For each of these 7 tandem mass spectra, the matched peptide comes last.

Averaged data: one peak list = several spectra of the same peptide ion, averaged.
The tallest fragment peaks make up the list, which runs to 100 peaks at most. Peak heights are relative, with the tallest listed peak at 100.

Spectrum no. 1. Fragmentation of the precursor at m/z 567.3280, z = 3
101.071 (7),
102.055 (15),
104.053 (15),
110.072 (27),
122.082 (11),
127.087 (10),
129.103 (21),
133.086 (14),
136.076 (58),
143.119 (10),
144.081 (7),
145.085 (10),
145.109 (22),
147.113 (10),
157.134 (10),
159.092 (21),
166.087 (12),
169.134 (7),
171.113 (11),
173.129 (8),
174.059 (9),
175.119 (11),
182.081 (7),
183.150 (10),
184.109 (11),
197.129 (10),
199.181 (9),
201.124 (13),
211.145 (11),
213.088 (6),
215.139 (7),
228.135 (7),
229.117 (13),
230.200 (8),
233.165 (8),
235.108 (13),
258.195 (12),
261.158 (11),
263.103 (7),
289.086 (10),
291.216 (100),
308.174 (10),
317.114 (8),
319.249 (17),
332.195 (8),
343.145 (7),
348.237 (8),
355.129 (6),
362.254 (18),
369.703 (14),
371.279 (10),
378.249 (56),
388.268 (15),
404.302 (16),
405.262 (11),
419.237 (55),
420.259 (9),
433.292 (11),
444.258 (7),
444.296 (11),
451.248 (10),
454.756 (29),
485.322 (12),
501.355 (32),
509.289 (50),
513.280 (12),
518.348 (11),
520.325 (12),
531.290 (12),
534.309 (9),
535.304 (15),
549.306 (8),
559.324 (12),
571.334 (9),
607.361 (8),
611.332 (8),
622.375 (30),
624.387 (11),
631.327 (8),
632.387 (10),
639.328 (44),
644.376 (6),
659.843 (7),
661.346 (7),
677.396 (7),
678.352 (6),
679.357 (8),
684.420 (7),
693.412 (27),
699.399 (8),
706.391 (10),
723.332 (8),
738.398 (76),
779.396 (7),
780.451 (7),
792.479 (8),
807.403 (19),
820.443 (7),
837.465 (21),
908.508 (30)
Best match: (itraq4)-YPAYVVAVALMSK(itraq4) (very high, 99%)
Fragment ions: 104.053 = M immonium; 136.076 = Y immonium; 145.109 = intact tag; 291.216 = y1+; 308.174 = b1+; 378.249 = y2+; 509.289 = y3+; 611.332 = a4+; 622.375 = y4+; 639.328 = b4+; 693.412 = y5+; 738.398 = b5+; 792.479 = y6+; 837.465 = b6+; 908.508 = b7+

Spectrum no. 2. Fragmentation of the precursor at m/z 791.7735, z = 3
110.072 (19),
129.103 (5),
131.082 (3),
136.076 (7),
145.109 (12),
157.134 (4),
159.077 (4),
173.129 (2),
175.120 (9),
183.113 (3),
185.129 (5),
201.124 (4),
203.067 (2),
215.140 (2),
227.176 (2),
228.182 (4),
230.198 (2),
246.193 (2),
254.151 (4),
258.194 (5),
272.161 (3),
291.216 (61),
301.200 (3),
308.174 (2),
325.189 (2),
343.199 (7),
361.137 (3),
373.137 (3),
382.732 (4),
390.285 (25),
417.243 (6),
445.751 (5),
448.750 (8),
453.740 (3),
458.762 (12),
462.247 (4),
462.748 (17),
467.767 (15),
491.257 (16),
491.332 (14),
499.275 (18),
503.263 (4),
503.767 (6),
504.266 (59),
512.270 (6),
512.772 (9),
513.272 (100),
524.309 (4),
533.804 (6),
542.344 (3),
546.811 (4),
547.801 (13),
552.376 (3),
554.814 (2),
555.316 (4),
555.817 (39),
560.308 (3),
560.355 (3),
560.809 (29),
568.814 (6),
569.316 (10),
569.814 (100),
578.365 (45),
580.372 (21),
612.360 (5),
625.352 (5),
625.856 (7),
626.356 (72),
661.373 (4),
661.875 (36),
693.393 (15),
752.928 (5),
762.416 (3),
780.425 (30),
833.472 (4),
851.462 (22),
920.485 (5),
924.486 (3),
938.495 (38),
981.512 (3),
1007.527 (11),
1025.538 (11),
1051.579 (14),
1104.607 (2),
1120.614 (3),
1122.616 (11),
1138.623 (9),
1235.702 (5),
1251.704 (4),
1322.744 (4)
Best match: (itraq4)-YK(itraq4)PSC(cam)TILALSASDSTVK(itraq4) (very high, 99%)
Fragment ions: 131.082 = int. SA-CO; 136.076 = Y immonium; 145.109 = intact tag; 157.134 = int. LA-CO; 159.077 = int. SA; 173.129 = int. LS-CO; 183.113 = int. LS-H2O; 185.129 = int. LA; 201.124 = int. LS; 203.067 = int. SD; 215.140 = int. TI; 227.176 = int. IL; 254.151 = int. ALS-H2O; 272.161 = int. ALS; 291.216 = y1+; 308.174 = b1+; 343.199 = int. ALSA; 361.137 = int. SASD; 382.732 = b4++; 390.285 = y2+; 453.740 = b5-H2O++; 462.748 = b5++; 491.332 = y3+; 504.266 = b6-H2O++; 513.272 = b6++; 552.376 = a2+; 560.355 = y4-H2O+; 560.809 = b7-H2O++; 569.814 = b7++; 578.365 = y4+; 580.372 = b2+; 626.356 = b8++; 661.875 = b9++; 693.393 = y5+; 752.928 = b11-H2O++; 762.416 = y6-H2O+; 780.425 = y6+; 851.462 = y7+; 920.485 = y8-H2O+; 924.486 = b5+; 938.495 = y8+; 1007.527 = b6-H2O+; 1025.538 = b6+; 1051.579 = y9+; 1104.607 = y10-H2O+; 1120.614 = b7-H2O+; 1122.616 = y10+; 1138.623 = b7+; 1235.702 = y11+; 1251.704 = b8+; 1322.744 = b9+

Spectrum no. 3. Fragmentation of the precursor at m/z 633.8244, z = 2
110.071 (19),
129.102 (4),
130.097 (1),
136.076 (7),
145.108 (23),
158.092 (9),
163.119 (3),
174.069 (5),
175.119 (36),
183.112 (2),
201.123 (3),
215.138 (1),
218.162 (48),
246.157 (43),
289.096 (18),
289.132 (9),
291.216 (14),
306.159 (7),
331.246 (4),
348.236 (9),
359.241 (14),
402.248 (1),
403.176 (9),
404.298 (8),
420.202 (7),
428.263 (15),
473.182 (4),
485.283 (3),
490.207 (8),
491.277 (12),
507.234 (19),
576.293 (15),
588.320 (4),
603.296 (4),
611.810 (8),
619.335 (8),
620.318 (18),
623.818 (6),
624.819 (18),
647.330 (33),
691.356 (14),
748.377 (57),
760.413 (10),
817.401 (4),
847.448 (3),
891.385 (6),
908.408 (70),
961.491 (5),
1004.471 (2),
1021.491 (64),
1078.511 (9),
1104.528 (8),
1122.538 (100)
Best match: (itraq4)-TLC(cam)GALSNMR (very high, 99%)
Fragment ions: 145.108 = intact tag; 158.092 = y1-NH3+; 175.119 = y1+; 183.112 = int. LS-H2O; 201.123 = int. LS; 218.162 = a1+; 246.157 = b1+; 289.096 = int. C(cam)GA; 289.132 = y2-NH3+; 306.159 = y2+; 331.246 = a2+; 359.241 = b2+; 403.176 = y3-NH3+; 420.202 = y3+; 490.207 = y4-NH3+; 491.277 = a3+; 507.234 = y4+; 576.293 = b4+; 603.296 = y5-NH3+; 619.335 = a5+; 620.318 = y5+; 624.819 = precursor-H2O++; 647.330 = b5+; 691.356 = y6+; 748.377 = y7+; 760.413 = b6+; 847.448 = b7+; 891.385 = y8-NH3+; 908.408 = y8+; 961.491 = b8+; 1004.471 = y9-NH3+; 1021.491 = y9+

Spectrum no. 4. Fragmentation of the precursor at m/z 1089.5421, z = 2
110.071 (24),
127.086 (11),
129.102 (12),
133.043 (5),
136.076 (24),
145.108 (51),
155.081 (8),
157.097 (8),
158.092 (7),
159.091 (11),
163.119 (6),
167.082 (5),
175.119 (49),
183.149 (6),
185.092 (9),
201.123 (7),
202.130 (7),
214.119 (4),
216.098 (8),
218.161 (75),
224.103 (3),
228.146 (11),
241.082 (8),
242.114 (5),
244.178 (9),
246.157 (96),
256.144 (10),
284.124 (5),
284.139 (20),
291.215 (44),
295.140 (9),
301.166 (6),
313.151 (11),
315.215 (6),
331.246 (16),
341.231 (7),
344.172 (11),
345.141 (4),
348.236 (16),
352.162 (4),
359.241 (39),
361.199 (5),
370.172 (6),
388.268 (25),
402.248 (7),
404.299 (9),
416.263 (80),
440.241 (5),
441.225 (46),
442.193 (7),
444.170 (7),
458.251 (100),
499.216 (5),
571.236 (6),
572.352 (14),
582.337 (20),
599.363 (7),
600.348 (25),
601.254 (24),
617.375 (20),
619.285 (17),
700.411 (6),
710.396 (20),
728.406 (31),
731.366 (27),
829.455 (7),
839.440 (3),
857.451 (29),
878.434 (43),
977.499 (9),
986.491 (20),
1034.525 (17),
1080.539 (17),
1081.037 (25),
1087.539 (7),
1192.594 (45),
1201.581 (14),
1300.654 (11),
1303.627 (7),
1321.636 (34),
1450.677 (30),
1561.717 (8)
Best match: (itraq4)-TLGPSQEETGGVFLC(cam)PWR (very high, 99%)
Fragment ions: 127.086 = int. GP-CO; 129.102 = int. GV-CO; 133.043 = C(cam) immonium; 145.108 = intact tag; 155.081 = int. GP; 157.097 = int. GV; 158.092 = y1-NH3+; 159.091 = W immonium; 167.082 = int. PS-H2O; 175.119 = y1+; 185.092 = int. PS; 214.119 = int. GGV; 216.098 = int. SQ; 218.161 = a1+; 224.103 = int. GPS-H2O; 242.114 = int. GPS; 246.157 = b1+; 256.144 = int. PW-CO; 284.139 = int. PW; 295.140 = int. PSQ-H2O; 313.151 = int. PSQ; 331.246 = a2+; 341.231 = b2-H2O+; 344.172 = y2-NH3+; 345.141 = int. SQE; 359.241 = b2+; 361.199 = y2+; 370.172 = int. GPSQ; 388.268 = a3+; 416.263 = b3+; 440.241 = y3-H2O+; 441.225 = y3-NH3+; 442.193 = int. PSQE; 444.170 = int. C(cam)PW; 458.251 = y3+; 571.236 = int. PSQEE; 572.352 = a5+; 582.337 = b5-H2O+; 600.348 = b5+; 601.254 = y4-NH3+; 700.411 = a6+; 710.396 = b6-H2O+; 728.406 = b6+; 731.366 = y5+; 829.455 = a7+; 839.440 = b7-H2O+; 857.451 = b7+; 878.434 = y6+; 977.499 = y7+; 986.491 = b8+; 1034.525 = y8+; 1080.539 = precursor-H2O++; 1081.037 = precursor-NH3++; 1087.539 = b9+; 1192.594 = y10+; 1201.581 = b11+; 1300.654 = b12+; 1303.627 = y11-H2O+; 1321.636 = y11+; 1450.677 = y12+; 1561.717 = y13-NH3+

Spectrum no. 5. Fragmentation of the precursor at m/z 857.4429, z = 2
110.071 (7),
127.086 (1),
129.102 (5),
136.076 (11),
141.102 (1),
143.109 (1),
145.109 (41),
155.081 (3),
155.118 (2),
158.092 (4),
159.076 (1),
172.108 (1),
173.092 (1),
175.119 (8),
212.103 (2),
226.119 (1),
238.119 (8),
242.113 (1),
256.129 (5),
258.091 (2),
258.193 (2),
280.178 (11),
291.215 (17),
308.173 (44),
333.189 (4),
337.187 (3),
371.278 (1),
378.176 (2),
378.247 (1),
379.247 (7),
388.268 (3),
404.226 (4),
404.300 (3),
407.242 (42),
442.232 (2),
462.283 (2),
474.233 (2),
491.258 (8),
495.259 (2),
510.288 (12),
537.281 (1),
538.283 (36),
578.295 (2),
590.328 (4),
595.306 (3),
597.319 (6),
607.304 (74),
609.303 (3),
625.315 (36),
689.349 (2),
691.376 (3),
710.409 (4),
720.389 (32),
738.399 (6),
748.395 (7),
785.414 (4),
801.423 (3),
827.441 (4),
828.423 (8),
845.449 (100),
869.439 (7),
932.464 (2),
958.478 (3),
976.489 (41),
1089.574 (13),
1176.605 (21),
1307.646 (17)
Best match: (itraq4)-YVMSIMPGTVSATGR (very high, 99%)
Fragment ions: 127.086 = int. PG-CO; 136.076 = Y immonium; 145.109 = intact tag; 155.081 = int. PG; 158.092 = y1-NH3+; 159.076 = int. GT; 173.092 = int. AT; 175.119 = y1+; 238.119 = int. PGT-H2O; 256.129 = int. PGT; 280.178 = a1+; 308.173 = b1+; 333.189 = y3+; 337.187 = y7-H2O++; 379.247 = a2+; 404.226 = y4+; 407.242 = b2+; 442.232 = int. PGTVS; 474.233 = y5-NH3+; 491.258 = y5+; 510.288 = a3+; 538.283 = b3+; 590.328 = y6+; 597.319 = a4+; 607.304 = b4-H2O+; 625.315 = b4+; 691.376 = y7+; 710.409 = a5+; 720.389 = b5-H2O+; 738.399 = b5+; 748.395 = y8+; 827.441 = y9-H2O+; 828.423 = y9-NH3+; 845.449 = y9+; 869.439 = b6+; 958.478 = y10-H2O+; 976.489 = y10+; 1089.574 = y11+; 1176.605 = y12+; 1307.646 = y13+

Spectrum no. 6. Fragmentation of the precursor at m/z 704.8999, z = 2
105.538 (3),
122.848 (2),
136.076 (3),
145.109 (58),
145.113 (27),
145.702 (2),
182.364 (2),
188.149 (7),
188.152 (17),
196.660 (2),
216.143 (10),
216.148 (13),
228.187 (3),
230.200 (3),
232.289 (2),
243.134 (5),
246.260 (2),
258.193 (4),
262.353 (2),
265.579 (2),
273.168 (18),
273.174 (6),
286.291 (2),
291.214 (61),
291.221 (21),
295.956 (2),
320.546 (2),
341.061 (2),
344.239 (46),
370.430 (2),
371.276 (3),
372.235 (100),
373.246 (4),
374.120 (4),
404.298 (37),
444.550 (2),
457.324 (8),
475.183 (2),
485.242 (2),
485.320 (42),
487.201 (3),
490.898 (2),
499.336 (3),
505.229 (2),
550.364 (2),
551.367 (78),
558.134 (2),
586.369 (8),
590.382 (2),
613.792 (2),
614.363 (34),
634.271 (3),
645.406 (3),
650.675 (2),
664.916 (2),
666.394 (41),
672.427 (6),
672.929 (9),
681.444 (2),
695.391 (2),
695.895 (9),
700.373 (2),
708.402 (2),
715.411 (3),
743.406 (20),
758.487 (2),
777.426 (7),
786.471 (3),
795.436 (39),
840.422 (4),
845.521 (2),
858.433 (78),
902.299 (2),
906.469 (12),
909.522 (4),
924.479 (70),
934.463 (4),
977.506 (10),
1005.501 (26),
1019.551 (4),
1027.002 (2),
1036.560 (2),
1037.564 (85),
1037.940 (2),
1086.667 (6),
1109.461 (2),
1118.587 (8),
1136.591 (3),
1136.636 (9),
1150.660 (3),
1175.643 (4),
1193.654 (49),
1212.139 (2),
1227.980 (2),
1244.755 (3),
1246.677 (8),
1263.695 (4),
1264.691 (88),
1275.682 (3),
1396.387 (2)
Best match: (itraq4)-VQLEEDFIK(itraq4) (high, 95%); (itraq4)-QVLEEDFIK(itraq4) (very low, 5%)
Two adjacent residues could be the other way round.
Fragment ions (top candidate): 145.109 = intact tag; 243.134 = int. LE; 291.214 = y1+; 344.239 = a2+; 372.235 = b2+; 374.120 = int. EED; 404.298 = y2+; 457.324 = a3+; 485.320 = b3+; 487.201 = int. LEED; 505.229 = int. EDFI; 551.367 = y3+; 586.369 = a4+; 614.363 = b4+; 666.394 = y4+; 695.895 = precursor-H2O++; 715.411 = a5+; 743.406 = b5+; 777.426 = y5-H2O+; 795.436 = y5+; 840.422 = b6-H2O+; 858.433 = b6+; 906.469 = y6-H2O+; 924.479 = y6+; 977.506 = a7+; 1005.501 = b7+; 1019.551 = y7-H2O+; 1037.564 = y7+; 1118.587 = b8+

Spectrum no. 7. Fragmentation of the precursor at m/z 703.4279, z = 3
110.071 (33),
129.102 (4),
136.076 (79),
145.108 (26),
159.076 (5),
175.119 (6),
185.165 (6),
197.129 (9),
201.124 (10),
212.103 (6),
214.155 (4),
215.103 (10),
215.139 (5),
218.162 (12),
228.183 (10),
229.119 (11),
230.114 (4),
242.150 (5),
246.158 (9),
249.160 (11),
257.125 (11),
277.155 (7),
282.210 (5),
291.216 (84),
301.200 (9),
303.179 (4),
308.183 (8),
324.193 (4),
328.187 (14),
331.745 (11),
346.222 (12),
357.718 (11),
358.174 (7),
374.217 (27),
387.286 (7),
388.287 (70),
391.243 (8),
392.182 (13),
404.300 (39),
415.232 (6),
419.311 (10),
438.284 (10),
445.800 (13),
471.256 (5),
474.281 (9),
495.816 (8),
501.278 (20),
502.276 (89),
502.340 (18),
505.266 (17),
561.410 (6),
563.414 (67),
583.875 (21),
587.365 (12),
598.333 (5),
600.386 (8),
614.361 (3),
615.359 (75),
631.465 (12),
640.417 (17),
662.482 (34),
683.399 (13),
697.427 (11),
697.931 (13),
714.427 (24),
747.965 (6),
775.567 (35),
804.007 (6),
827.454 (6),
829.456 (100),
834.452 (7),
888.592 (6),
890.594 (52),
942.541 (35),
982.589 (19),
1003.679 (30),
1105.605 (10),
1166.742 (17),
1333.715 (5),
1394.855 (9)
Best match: (itraq4)-TGAQLVDLYIDLVK(itraq4)K(itraq4) (very high, 99%)
Fragment ions: 136.076 = Y immonium; 145.108 = intact tag; 201.124 = int. DL-CO; 214.155 = int. QL-CO; 215.103 = int. VD; 218.162 = a1+; 229.119 = int. DL; 242.150 = int. QL; 246.158 = b1+; 249.160 = int. LY-CO; 257.125 = int. GAQ; 277.155 = int. LY; 282.210 = y2++; 291.216 = y1+; 303.179 = b2+; 328.187 = int. LVD; 331.745 = y3++; 346.222 = a3+; 374.217 = b3+; 388.287 = y4++; 392.182 = int. DLY; 445.800 = y5++; 474.281 = a4+; 502.276 = b4+; 502.340 = y6++; 505.266 = int. DLYI; 563.414 = y2+; 583.875 = y7++; 587.365 = a5+; 598.333 = b5-NH3+; 600.386 = int. DLVK(itraq4); 615.359 = b5+; 640.417 = y8++; 662.482 = y3+; 697.427 = precursor-H2O+++; 697.931 = y9++; 714.427 = b6+; 775.567 = y4+; 804.007 = y11++; 829.456 = b7+; 890.594 = y5+; 942.541 = b8+; 1003.679 = y6+; 1105.605 = b9+; 1166.742 = y7+; 1333.715 = b11+; 1394.855 = y9+

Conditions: Sample origin: Plasmodium falciparum. MS2 fragmentation method: HCD.